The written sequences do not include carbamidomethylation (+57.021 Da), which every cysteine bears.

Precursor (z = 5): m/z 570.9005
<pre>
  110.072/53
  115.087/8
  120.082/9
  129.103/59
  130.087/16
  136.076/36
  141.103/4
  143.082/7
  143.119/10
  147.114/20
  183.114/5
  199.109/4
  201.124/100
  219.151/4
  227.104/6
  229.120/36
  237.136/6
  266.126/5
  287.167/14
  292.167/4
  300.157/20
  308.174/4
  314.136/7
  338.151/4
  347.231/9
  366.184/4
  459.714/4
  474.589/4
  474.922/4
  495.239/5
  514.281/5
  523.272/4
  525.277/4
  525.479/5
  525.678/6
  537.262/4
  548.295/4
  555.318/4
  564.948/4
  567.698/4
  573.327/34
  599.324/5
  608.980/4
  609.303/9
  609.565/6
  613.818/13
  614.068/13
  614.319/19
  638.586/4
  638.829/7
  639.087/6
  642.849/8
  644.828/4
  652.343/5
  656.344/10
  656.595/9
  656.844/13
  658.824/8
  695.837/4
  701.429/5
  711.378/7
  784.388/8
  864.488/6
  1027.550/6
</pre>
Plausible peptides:
- DLAVHQTGHNSGVIHSGIYYKPESLK 0.99
Chemical formula: C127H196N36O39; Calculated mass: 2849.4460 Da; Precursor error: +7.0 ppm; Share of listed intensity explained: 70%; Cleavages seen: 12 of 25; Organism: Homo sapiens; Order taken from the database: D1-L2, V4-N10, S11-V13, S16-I18, P22-E23, S24-L25
Explained peaks:
- 110.072: imm. H
- 129.103: y1-H2O
- 130.087: y1-NH3
- 136.076: imm. Y
- 147.114: y1
- 199.109: internal-PE-CO
- 201.124: a2
- 227.104: internal-PE
- 229.120: b2
- 237.136: internal-VH
- 266.126: internal-HQ
- 287.167: y5²⁺
- 292.167: internal-YK
- 300.157: b3
- 308.174: internal-AVH
- 314.136: internal-PES
- 347.231: y3
- 474.589: y12³⁺
- 474.922: y12³⁺ M+1
- 514.281: y8²⁺
- 525.277: y24⁵⁺
- 525.479: y24⁵⁺ M+1
- 525.678: y24⁵⁺ M+2
- 537.262: b10²⁺
- 555.318: y5-H2O
- 573.327: y5
- 642.849: y11²⁺
- 658.824: b13²⁺
- 701.429: y6
- 711.378: y12²⁺
- 864.488: y7
- 1027.550: y8

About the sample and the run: Sample origin: Homo sapiens. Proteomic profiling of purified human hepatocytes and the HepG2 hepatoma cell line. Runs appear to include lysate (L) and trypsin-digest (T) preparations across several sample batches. Sample details: method: Q Exactive, LC-MS/MS. Digestion protease: trypsin. Peptides were fragmented with HCD.